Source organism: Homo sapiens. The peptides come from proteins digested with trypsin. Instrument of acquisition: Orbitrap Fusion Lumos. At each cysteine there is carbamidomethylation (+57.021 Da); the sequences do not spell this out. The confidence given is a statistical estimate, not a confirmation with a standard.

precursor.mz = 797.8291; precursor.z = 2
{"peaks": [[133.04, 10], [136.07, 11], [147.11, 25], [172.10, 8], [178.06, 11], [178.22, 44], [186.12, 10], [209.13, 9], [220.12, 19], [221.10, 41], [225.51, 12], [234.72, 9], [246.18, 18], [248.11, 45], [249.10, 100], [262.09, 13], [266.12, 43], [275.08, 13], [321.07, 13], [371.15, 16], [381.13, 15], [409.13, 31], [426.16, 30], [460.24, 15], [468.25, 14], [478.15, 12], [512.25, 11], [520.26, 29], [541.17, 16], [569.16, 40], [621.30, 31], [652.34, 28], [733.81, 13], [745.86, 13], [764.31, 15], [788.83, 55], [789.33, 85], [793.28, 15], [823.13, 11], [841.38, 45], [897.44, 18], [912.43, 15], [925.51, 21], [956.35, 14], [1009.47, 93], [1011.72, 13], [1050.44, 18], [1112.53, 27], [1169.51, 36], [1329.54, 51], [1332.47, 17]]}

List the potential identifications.
1. QHCCPAGYTCNVK | 99%

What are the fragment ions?
147.11,y1
246.18,y2
520.26,y4
621.30,y5
841.38,y7
912.43,y8
1009.47,y9
1169.51,y10
1329.54,y11
733.81,y12++
266.12,b2
426.16,b3
248.11,b2-H2O
249.10,b2-NH3
409.13,b3-NH3
569.16,b4-NH3
793.28,b7-H2O
956.35,b8-H2O
1332.47,b11-NH3
788.83,precursor-H2O++
789.33,precursor-NH3++
262.09,internal TC
275.08,internal CN
321.07,internal CC
133.04,C(cam) immonium
136.07,Y immonium

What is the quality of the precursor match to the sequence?
Against the calculated m/z of 797.8316, the error is -3.1 ppm.

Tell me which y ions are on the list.
y1, y2, y4, y5, y7, y8, y9, y10, y11 and y12.